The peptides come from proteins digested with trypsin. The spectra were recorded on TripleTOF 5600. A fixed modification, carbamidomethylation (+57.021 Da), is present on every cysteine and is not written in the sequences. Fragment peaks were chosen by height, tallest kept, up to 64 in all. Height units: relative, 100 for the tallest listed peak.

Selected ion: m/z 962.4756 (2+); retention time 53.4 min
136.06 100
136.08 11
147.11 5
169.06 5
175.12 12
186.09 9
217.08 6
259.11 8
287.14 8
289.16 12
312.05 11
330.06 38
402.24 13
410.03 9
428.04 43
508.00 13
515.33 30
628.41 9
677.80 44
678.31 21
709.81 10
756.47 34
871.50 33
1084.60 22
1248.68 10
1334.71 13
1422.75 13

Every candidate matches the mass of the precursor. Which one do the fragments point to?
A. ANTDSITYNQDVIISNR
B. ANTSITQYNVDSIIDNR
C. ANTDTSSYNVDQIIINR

C - ANTDTSSYNVDQIIINR. Matched b and y ions per candidate: 4 for A, 4 for B and 11 for C.

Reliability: high
Identified fragments:
175.12	y1
289.16	y2
402.24	y3
515.33	y4
628.41	y5
756.47	y6
871.50	y7
1084.60	y9
1334.71	y11
186.09	b2
287.14	b3
169.06	b2-NH3
136.08	imm. Y